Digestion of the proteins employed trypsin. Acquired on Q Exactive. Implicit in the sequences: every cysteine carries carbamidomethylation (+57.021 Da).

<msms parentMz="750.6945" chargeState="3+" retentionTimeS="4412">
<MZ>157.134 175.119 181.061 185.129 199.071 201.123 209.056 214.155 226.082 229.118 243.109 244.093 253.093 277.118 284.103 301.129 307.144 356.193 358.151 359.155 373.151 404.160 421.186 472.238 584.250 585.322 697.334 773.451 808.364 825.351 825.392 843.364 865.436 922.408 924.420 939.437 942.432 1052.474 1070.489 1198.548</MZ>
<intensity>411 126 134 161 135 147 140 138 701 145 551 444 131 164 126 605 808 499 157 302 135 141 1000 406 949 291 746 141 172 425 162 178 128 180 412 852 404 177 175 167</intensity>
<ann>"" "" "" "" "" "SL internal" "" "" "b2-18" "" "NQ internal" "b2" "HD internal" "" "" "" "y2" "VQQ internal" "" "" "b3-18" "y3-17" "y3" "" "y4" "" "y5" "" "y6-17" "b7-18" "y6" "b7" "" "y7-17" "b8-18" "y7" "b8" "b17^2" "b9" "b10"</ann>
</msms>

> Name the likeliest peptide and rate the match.
ENFSLHDVQQINQLYNCK (0.99)

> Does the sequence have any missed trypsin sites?
It has none.

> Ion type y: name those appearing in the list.
y2, y3, y4, y5, y6 and y7.

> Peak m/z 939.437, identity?
The annotation at m/z 939.437 is y7, which stands for the last 7 residues (NQLYNCK), charge 1+.